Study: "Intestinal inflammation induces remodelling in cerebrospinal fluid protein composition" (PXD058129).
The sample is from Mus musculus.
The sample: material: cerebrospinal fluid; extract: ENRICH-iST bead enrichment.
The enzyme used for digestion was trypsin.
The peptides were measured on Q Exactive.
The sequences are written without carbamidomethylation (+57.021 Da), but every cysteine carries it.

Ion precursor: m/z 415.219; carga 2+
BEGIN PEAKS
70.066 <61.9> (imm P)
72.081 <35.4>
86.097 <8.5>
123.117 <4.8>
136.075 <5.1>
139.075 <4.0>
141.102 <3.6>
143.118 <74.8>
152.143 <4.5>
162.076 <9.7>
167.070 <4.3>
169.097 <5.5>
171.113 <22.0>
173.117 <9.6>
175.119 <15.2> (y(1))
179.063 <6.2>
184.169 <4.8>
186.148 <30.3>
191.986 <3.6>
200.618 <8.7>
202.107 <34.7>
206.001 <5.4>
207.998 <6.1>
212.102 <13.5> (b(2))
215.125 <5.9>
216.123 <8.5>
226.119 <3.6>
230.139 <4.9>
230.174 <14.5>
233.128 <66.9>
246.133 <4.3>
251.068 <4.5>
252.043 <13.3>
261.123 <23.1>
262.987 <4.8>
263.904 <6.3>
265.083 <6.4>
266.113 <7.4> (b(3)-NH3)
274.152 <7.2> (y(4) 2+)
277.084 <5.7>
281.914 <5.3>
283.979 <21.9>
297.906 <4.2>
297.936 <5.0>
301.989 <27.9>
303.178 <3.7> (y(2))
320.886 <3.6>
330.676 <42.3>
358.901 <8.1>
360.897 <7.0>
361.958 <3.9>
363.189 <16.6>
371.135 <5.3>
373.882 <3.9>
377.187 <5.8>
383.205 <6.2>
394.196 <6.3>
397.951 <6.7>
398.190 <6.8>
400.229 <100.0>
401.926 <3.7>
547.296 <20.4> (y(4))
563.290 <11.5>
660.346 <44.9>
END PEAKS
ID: NPAPFQR
Est. probability: 55%
Alternative assignments: NPAFPQR (confidence 35%)
The order of two neighbouring residues is in doubt.
Measured neutral mass: 828.423 Da